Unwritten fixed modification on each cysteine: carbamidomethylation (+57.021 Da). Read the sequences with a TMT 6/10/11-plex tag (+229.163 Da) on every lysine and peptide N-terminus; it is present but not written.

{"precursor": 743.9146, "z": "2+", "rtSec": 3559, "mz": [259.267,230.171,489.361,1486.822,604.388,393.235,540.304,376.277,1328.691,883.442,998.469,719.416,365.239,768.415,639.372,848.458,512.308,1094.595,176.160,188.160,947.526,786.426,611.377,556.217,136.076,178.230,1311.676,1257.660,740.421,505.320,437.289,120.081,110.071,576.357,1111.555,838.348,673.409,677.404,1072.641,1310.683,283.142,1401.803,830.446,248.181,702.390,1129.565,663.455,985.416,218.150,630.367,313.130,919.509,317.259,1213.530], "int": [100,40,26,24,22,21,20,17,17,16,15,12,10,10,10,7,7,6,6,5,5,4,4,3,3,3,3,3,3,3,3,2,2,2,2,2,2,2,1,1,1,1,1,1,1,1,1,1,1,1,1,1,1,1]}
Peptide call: YFVEN[Deamidated]DIK (prob. 99%)
PTMs: deamidation on N5 | Precursor error: +1.7 ppm | Backbone bonds with an ion: 7 of 7 | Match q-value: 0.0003 | Source protein: Glucose 1-dehydrogenase (gdh, P12310) | Position in protein: 130-137 | Protein's organism: Bacillus subtilis | Stretches of unproven order: none
Matched peaks: 230.171 is intact tag | 489.361 is y2 | 1486.822 is precursor | 604.388 is y3 | 393.235 is b1 | 540.304 is b2 | 376.277 is y1 | 883.442 is b5 | 998.469 is b6 | 719.416 is y4 | 365.239 is a1 | 768.415 is b4 | 639.372 is b3 | 848.458 is y5 | 512.308 is a2 | 1094.595 is y7 | 947.526 is y6 | 611.377 is a3 | 136.076 is imm Y | 740.421 is a4 | 120.081 is imm F | 1111.555 is b7 | 830.446 is y5-18 | 702.390 is y4-17

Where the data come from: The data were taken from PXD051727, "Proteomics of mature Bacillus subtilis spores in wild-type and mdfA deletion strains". Species sampled: Bacillus subtilis PY79. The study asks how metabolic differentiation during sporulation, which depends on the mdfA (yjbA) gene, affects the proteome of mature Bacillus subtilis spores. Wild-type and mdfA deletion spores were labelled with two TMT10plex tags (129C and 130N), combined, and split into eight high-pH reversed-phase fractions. Cleaved with trypsin. For these measurements the instrument was Orbitrap Fusion.